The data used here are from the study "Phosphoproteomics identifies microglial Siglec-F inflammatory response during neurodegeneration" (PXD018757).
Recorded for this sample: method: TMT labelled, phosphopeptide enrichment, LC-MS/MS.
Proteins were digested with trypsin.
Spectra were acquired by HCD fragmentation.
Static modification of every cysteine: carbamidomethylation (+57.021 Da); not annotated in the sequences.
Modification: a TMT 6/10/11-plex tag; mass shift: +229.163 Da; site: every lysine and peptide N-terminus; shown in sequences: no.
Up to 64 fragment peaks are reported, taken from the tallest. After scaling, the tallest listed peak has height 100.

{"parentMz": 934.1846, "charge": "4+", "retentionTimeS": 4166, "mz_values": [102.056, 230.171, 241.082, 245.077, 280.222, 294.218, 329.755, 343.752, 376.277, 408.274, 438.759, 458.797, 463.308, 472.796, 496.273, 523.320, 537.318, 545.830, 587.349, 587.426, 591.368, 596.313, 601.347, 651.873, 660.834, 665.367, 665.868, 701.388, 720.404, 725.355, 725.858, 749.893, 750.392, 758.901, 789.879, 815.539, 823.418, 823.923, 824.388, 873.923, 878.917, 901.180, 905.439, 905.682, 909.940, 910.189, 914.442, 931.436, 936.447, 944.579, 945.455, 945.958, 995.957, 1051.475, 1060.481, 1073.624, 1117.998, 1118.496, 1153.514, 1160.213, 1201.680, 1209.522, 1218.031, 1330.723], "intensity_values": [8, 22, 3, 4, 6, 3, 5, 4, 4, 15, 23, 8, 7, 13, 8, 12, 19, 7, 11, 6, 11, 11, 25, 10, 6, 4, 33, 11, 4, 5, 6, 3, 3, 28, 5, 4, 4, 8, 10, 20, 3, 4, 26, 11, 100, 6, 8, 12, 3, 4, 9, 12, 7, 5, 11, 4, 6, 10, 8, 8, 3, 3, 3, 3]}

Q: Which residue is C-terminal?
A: The residue is lysine (K).

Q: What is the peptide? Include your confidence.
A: KVEEEQEADEEDVS[Phospho]EEEAEDREGASK
Estimated confidence: very strong, 99%

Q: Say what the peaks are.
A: 665.868 (b7²⁺), 758.901 (b9²⁺), 601.347 (b6²⁺), 438.759 (y6²⁺), 230.171 (intact tag), 873.923 (y14-H3PO4²⁺), 537.318 (b5²⁺), 408.274 (b3²⁺), 472.796 (b4²⁺), 931.436 (y15-H3PO4²⁺), 945.958 (b12²⁺+i), 596.313 (y9²⁺), 701.388 (b8²⁺), 591.368 (y4), 1060.481 (y17-H3PO4²⁺), 1118.496 (y18-H3PO4²⁺+i), 824.388 (y13-H3PO4²⁺), 945.455 (b12²⁺), 1153.514 (y19-H3PO4²⁺), 496.273 (y7²⁺), 823.923 (b10²⁺+i), 102.056 (imm. E), 995.957 (y16-H3PO4²⁺), 463.308 (y2), 660.834 (y10²⁺), 587.426 (b1), 1117.998 (y18-H3PO4²⁺), 725.858 (y11²⁺+i), 789.879 (y12²⁺), 725.355 (y11²⁺), 823.418 (b10²⁺), 376.277 (y1), 720.404 (y5), 815.539 (b3), 245.077 (internal DE), 343.752 (b2²⁺), 944.579 (b4), 1073.624 (b5), 750.392 (b9-NH3²⁺), 294.218 (b1²⁺), 936.447 (b12-H2O²⁺), 1218.031 (y20-H3PO4²⁺), 1201.680 (b6), 1330.723 (b7), 749.893 (b9-H2O²⁺)

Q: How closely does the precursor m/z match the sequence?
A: The error is +2.9 ppm relative to the theoretical m/z of 934.1819.

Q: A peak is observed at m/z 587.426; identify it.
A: The peak at m/z 587.426 is the ion b1, which here means the first residue (K), charge 1+.